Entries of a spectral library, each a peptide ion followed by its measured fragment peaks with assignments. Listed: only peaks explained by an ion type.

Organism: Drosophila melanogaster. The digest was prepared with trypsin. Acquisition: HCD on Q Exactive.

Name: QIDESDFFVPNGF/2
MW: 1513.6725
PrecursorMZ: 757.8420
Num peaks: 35
120.0807 100 imm(F)
166.0860 29 y1
214.1547 18 a2
223.1072 16 y2
225.1228 6 b2-NH3
242.1499 7 b2
269.1242 35 internal PNG
314.0975 13 internal DES-H2O
319.1386 8 y3-H2O
320.1229 22 y3-NH3
332.1069 13 internal DES
337.1498 20 y3
340.1492 17 b3-NH3
350.1355 11 internal SDF
357.1766 8 b3
394.2098 6 internal FFV
410.1693 10 internal DFF
416.1926 42 y4-H2O
417.1758 72 y4-NH3
434.2034 95 y4
447.1354 14 internal DESD
468.2090 5 b4-H2O
469.1957 21 b4-NH3
486.2190 6 b4
497.1985 10 internal SDFF
533.2728 9 y5
556.2256 8 b5-NH3
670.2649 16 b6-H2O
671.2566 16 b6-NH3
688.2725 10 b6
817.3330 10 b7-H2O
818.3265 9 b7-NH3
835.3408 13 b7
964.4000 10 b8-H2O
982.4088 5 b8
Posterior probability: 0.99

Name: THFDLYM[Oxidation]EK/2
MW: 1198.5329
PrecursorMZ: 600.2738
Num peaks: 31
84.0448 15 imm(E-H2O)
84.0812 100 imm(K-NH3)
86.0968 36 imm(L/I)
88.0396 5 imm(D)
101.1076 5 imm(K)
102.0555 9 imm(E)
110.0715 53 imm(H)
120.0806 20 imm(F)
129.1024 69 y1-H2O
130.0865 26 y1-NH3
136.0759 26 imm(Y)
147.1129 43 y1
211.1193 7 a2
221.1033 6 b2-H2O
239.1136 73 b2
258.1447 9 y2-H2O
276.1550 8 y2
359.1928 9 y3-CH4SO
376.1867 6 internal FDL
386.1815 8 b3
423.1918 12 y3
501.2087 7 b4
517.7480 9 y8-CH4SO²⁺
549.7483 10 y8²⁺
586.2498 5 y4
614.2917 6 b5
699.3301 7 y5
750.3657 9 y6-CH4SO
814.3607 8 y6
897.4327 26 y7-CH4SO
961.4385 15 y7
Posterior probability: 0.99

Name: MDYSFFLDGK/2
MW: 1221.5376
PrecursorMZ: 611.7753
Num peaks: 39
86.0966 21 imm(L/I)
88.0395 2 imm(D)
104.0530 48 imm(M)
120.0805 74 imm(F)
129.1021 14 y1-H2O
130.0861 7 y1-NH3
136.0755 100 imm(Y)
147.1125 7 y1
186.1233 6 y2-H2O
187.1072 14 y2-NH3
204.1337 35 y2
207.1122 6 internal SF-CO
219.0792 22 a2
223.1065 5 internal YS-CO
233.0915 4 internal YS-H2O
233.1639 4 internal FL-CO
235.1069 7 internal SF
247.0741 38 b2
251.1019 15 internal YS
261.1589 2 internal FL
267.1477 7 internal FF-CO
279.0958 7 internal DY
295.1429 6 internal FF
301.1496 5 y3-H2O
319.1601 31 y3
348.1177 7 internal DYS-H2O
366.1275 4 internal DYS
376.1866 7 internal FLD
382.1756 9 internal SFF
398.1685 4 internal YSF
410.1337 5 b3
414.2335 3 y4-H2O
432.2445 24 y4
523.2537 3 internal FFLD
579.3129 23 y5
726.3798 17 y6
813.4117 25 y7
976.4771 13 y8
1091.5081 11 y9
Posterior probability: 0.99

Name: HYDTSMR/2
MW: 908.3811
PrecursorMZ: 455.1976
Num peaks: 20
104.0531 2 imm(M)
110.0715 100 imm(H)
112.0871 1 imm(R-NH3)
136.0757 4 imm(Y)
158.0930 4 y1-NH3
175.1189 10 y1
273.1342 19 a2
279.0970 1 internal YD
289.1327 3 y2-NH3
301.1292 11 b2
306.1605 1 y2
376.1664 2 y3-NH3
393.1897 2 y3
398.1453 2 b3-H2O
416.1546 1 b3
476.2225 1 y4-H2O
494.2381 15 y4
592.2430 1 y5-NH3
609.2639 12 y5
772.3299 11 y6
Posterior probability: 0.99